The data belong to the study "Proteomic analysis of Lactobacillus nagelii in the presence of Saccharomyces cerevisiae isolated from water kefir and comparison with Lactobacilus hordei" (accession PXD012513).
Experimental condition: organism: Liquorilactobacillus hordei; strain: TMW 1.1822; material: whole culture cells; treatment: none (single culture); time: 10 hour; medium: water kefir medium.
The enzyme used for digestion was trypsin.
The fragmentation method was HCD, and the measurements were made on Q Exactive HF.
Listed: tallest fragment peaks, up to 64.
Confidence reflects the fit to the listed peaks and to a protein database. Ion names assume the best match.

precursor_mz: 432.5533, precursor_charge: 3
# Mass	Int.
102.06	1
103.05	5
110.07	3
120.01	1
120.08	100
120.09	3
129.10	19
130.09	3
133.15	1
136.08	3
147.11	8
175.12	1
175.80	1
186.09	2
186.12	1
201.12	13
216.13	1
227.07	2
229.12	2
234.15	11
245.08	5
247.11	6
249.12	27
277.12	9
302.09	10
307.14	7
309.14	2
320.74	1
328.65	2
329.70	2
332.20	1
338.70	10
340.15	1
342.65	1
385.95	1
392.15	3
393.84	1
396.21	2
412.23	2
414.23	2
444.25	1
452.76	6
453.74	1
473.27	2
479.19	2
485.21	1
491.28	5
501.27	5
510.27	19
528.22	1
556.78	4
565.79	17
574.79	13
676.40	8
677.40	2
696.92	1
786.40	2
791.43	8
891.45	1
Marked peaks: E immonium 102.06, F immonium 120.08, y1-H2O 129.10, y1-NH3 130.09, y1 147.11, int(GK) 186.12, int(DL-CO) 201.12, y2-H2O 216.13, int(ED-H2O) 227.07, int(DL) 229.12, y2 234.15, int(ED) 245.08, a2 249.12, b2 277.12, y6-H2O^2 329.70, y6^2 338.70, b3 392.15, y7^2 396.21, y8-NH3^2 444.25, y8^2 452.76, y4-H2O 473.27, y4 491.28, y9-H2O^2 501.27, y9^2 510.27, y10-H2O^2 565.79, y10^2 574.79, y6 676.40, y7 791.43
Peptide call: FEDLDGKKESK
ID confidence: secure
Error: -1.9 ppm | Bonds covered: 8 of 10 | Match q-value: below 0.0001 | From protein: Phosphoglycerate kinase (pgk, A0A3Q8C902) | Position in protein: 120-130 | Taxon: Liquorilactobacillus hordei | Precursor neutral mass: 1294.638 Da